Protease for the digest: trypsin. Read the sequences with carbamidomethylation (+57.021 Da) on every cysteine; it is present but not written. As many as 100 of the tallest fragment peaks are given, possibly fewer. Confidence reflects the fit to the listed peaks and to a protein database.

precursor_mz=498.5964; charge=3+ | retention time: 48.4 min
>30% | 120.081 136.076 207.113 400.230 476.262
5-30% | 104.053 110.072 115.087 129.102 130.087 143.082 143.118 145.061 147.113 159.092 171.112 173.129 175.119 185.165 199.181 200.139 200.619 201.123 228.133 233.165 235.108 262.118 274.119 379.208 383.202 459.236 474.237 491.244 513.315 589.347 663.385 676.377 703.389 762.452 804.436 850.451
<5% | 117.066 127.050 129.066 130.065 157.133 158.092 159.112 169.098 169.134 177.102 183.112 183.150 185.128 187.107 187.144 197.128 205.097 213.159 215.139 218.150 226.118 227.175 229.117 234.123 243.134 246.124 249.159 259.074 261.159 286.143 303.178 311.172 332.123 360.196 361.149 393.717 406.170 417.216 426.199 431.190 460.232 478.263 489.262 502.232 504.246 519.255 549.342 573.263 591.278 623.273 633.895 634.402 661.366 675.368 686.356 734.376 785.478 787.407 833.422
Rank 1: AAVDFSVQYIPQR (prob. 99%)
Mods: none
Calculated monoisotopic mass: 1492.7674 Da
Error: -0.0 ppm
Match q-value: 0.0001
Measured neutral mass: 1492.767 Da
Order taken from the database: V3-F5
Annotated peaks:
| m/z | ion |
|---|---|
| 115.087 | a2 |
| 120.081 | immonium F |
| 136.076 | immonium Y |
| 143.082 | b2 |
| 158.092 | y1-NH3 |
| 175.119 | y1 |
| 200.619 | y3(2+) |
| 286.143 | internal-AVD |
| 303.178 | y2 |
| 383.202 | y3-NH3 |
| 400.230 | y3 |
| 504.246 | b5 |
| 513.315 | y4 |
| 573.263 | b6-H2O |
| 591.278 | b6 |
| 676.377 | y5 |
| 787.407 | y6-NH3 |
| 804.436 | y6 |